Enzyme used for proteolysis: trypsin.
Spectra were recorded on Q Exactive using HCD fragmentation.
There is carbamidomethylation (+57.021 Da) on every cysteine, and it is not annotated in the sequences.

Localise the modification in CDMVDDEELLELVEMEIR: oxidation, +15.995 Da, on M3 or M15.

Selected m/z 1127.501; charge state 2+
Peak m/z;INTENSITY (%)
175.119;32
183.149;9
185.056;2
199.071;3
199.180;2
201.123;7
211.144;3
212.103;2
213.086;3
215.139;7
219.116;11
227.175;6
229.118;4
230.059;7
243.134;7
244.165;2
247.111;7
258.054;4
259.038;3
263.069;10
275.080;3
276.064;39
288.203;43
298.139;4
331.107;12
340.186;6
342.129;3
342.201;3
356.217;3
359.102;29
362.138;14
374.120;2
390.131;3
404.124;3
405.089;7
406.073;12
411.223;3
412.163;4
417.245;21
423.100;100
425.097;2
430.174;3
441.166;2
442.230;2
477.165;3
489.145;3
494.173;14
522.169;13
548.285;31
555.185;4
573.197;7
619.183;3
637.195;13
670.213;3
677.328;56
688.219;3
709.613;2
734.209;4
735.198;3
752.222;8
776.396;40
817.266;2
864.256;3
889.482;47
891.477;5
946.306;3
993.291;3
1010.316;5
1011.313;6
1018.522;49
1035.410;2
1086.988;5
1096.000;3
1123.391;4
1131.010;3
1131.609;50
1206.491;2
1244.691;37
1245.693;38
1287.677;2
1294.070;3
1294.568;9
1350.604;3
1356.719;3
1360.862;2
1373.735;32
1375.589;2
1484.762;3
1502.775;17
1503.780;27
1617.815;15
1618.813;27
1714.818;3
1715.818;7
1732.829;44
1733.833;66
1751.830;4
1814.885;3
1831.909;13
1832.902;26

M3 bears the modification, and the peptide is CDM(ox)VDDEELLELVEMEIR. Ion(s) b3 at 423.100, y5 at 677.328 and y9 at 1131.609: match for M3, no match for M15.

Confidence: confident
What each peak is: 175.119 = y1, 199.180 = int(LL-CO), 201.123 = int(VE-CO), 215.139 = int(EL-CO), 219.116 = int(M(ox)V-CO), 227.175 = int(LL), 229.118 = int(VE), 243.134 = int(EL), 247.111 = int(M(ox)V), 258.054 = b2-H2O, 263.069 = int(DM(ox)), 276.064 = b2, 288.203 = y2, 342.201 = int(ELV), 356.217 = int(ELL), 359.102 = b3-CH4SO, 362.138 = int(DM(ox)V), 374.120 = int(DEE), 390.131 = int(EME), 405.089 = b3-H2O, 417.245 = y3, 423.100 = b3, 477.165 = int(DM(ox)VD), 489.145 = int(DDEE), 494.173 = a4, 522.169 = b4, 548.285 = y4, 573.197 = b5-CH4SO, 619.183 = b5-H2O, 637.195 = b5, 677.328 = y5, 688.219 = b6-CH4SO, 734.209 = b6-H2O, 752.222 = b6, 776.396 = y6, 817.266 = b7-CH4SO, 889.482 = y7, 946.306 = b8-CH4SO, 1010.316 = b8, 1011.313 = b8 isotope, 1018.522 = y8, 1123.391 = b9, 1131.609 = y9, 1244.691 = y10, 1245.693 = y10 isotope, 1373.735 = y11, 1484.762 = y12-H2O, 1502.775 = y12, 1503.780 = y12 isotope, 1617.815 = y13, 1618.813 = y13 isotope, 1714.818 = y14-H2O, 1715.818 = y14-NH3, 1732.829 = y14, 1733.833 = y14 isotope, 1814.885 = y15-NH3, 1831.909 = y15, 1832.902 = y15 isotope